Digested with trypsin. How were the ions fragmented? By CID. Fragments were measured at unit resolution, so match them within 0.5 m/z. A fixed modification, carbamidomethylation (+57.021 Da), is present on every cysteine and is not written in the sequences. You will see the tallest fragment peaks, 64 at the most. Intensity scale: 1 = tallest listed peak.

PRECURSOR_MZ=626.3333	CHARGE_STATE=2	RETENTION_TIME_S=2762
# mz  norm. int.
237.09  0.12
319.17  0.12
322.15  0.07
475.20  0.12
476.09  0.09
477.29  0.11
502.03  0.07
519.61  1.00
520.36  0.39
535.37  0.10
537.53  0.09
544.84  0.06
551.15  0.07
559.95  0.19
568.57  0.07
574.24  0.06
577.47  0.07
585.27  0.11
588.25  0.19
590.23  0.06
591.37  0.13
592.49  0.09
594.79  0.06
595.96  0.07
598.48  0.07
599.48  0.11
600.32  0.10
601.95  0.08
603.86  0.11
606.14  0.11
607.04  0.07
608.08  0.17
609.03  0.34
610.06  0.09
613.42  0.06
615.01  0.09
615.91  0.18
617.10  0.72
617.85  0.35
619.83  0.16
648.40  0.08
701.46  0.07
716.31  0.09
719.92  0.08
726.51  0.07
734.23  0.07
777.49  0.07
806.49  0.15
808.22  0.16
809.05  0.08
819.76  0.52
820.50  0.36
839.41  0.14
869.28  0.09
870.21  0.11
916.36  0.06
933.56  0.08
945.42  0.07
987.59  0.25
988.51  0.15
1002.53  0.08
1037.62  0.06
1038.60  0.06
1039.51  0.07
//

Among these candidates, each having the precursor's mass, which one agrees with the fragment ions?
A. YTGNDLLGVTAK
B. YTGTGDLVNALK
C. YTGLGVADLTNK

It's A: YTGNDLLGVTAK. Match counts for b and y ions: 10 for A, 4 for B and 7 for C.

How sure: almost certain, 99%
Peak assignments: 237.09: a2 | 319.17: y3 | 322.15: b3 | 475.20: y5 | 544.84: y11++ | 551.15: b5 | 588.25: y6 | 617.10: precursor-H2O++ | 701.46: y7 | 777.49: b7 | 916.36: b9-NH3 | 933.56: b9 | 987.59: y10 | 988.51: y10 13C